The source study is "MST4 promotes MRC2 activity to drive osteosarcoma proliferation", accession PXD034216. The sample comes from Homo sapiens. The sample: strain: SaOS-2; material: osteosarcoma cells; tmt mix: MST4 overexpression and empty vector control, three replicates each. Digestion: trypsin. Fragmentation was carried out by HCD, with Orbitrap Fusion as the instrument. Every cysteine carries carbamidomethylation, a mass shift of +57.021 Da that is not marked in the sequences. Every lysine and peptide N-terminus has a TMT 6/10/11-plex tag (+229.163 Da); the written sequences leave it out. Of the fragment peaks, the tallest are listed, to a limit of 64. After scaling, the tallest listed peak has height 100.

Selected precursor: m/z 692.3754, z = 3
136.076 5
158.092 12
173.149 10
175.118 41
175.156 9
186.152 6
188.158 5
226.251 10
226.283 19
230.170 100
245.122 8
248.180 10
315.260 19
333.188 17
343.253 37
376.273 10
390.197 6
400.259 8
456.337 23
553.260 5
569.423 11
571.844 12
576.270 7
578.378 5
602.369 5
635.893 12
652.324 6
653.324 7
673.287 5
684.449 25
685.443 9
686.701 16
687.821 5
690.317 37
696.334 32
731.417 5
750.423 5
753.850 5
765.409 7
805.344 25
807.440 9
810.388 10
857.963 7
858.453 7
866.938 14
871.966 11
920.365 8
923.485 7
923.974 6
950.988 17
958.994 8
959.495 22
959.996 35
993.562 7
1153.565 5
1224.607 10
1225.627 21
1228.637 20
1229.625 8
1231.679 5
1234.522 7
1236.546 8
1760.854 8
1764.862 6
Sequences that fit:
1. LLLDNKDDNGGEASR, near certain, 99%
Modifications: only the fixed ones
Calculated mass: 2074.1060 Da
Precursor mass error: -0.8 ppm
Bond coverage: 11 of 14
Source protein: E3 ubiquitin-protein ligase RNF123 (RNF123, Q5XPI4)
Species: Homo sapiens
Order not shown by the fragments: N5-K6, A13-S14
Assigned peaks: 175.12: y1 | 333.19: y3 | 576.27: y6 | 690.32: y7 | 805.34: y8 | 920.37: y9 | 696.33: y11²⁺ | 753.85: y12²⁺ | 810.39: y13²⁺ | 866.94: y14²⁺ | 343.25: b1 | 456.34: b2 | 569.42: b3 | 684.45: b4 | 578.38: b6²⁺ | 635.89: b7²⁺ | 750.42: b9²⁺ | 807.44: b11²⁺ | 871.97: b12²⁺ | 950.99: b14²⁺ | 158.09: y1-NH3 | 245.12: y2-NH3 | 673.29: y7-NH3 | 687.82: y11-NH3²⁺ | 315.26: a1 | 686.70: prec-NH3³⁺ | 230.17: intact tag